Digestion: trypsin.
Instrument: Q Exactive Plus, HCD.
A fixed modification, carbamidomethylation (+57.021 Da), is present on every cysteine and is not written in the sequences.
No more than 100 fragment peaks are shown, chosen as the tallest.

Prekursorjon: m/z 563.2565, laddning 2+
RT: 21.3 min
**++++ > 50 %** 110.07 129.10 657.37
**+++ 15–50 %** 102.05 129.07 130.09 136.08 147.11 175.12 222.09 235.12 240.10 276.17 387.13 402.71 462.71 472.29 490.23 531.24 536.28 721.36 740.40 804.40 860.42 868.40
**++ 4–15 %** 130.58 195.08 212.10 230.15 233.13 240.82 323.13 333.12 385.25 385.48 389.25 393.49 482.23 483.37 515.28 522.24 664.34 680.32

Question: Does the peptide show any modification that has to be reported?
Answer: Yes. Present: oxidation on M3 and oxidation on M6.

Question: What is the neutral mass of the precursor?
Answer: Neutral mass: 1124.498 Da; formula: (m/z − 1.00728) × 2.

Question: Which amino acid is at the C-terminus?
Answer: It is arginine (R).

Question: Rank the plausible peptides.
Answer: EQM[Oxidation]GQM[Oxidation]LTR, 99%

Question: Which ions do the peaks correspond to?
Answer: [(102.05, "a1"), (175.12, "y1"), (240.10, "b2-H2O"), (276.17, "y2"), (333.12, "int. QM[Oxidation]G"), (387.13, "b3-H2O"), (389.25, "y3"), (472.29, "y4-CH4SO"), (490.23, "int. QM[Oxidation]LT"), (536.28, "y4"), (657.37, "y6-CH4SO"), (664.34, "y5"), (721.36, "y6"), (804.40, "y7-CH4SO"), (868.40, "y7")]

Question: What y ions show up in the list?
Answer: y1, y2, y3, y4, y5, y6 and y7.

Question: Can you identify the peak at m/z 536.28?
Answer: The ion at m/z 536.28 is y4, corresponding to the last 4 residues (MLTR), charge 1+.

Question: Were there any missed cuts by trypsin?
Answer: Zero missed sites.

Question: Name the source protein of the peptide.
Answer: Transcriptional regulator QRICH1 (QRICH1, Q2TAL8), residues 748 to 756.